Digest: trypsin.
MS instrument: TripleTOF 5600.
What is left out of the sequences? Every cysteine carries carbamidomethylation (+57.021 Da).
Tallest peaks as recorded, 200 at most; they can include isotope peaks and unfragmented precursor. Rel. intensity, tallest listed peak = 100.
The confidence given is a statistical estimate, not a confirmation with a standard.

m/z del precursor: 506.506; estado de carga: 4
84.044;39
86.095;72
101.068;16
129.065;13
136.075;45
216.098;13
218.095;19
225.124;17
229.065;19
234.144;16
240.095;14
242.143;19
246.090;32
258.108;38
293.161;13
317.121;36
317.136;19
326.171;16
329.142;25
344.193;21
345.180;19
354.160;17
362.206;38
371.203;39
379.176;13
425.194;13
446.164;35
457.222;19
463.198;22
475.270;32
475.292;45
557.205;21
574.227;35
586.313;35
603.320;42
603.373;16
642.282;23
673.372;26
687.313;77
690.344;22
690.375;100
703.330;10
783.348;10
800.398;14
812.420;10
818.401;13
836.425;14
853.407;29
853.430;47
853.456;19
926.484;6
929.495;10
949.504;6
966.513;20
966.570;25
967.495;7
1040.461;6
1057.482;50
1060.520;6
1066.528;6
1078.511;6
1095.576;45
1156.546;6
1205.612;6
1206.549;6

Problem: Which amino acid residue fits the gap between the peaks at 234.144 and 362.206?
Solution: The distance between the peaks is 128.062, which fits the residue mass of glutamine (Q), 128.059.

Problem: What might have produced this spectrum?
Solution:
  NMAEQIIQEIYSQIQSK (secure, 99%)

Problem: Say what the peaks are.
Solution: 234.144 [y2+], 362.206 [y3+], 475.292 [y4+], 690.375 [y6+], 853.430 [y7+], 966.513 [y8+], 1095.576 [y9+], 246.090 [b2+], 317.121 [b3+], 446.164 [b4+], 574.227 [b5+], 687.313 [b6+], 800.398 [b7+], 1057.482 [b9+], 344.193 [y3-H2O+], 345.180 [y3-NH3+], 586.313 [y5-NH3+], 836.425 [y7-NH3+], 949.504 [y8-NH3+], 1205.612 [y10-H2O+], 603.320 [y10-H2O++], 229.065 [b2-NH3+], 557.205 [b5-NH3+], 1040.461 [b9-NH3+], 218.095 [a2+], 216.098 [int SQ], 240.095 [int EQ-H2O], 258.108 [int EQ], 329.142 [int AEQ], 84.044 [Imm-E-H2O], 86.095 [Imm-L/I], 136.075 [Imm-Y]

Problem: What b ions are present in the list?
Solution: b2, b3, b4, b5, b6, b7 and b9.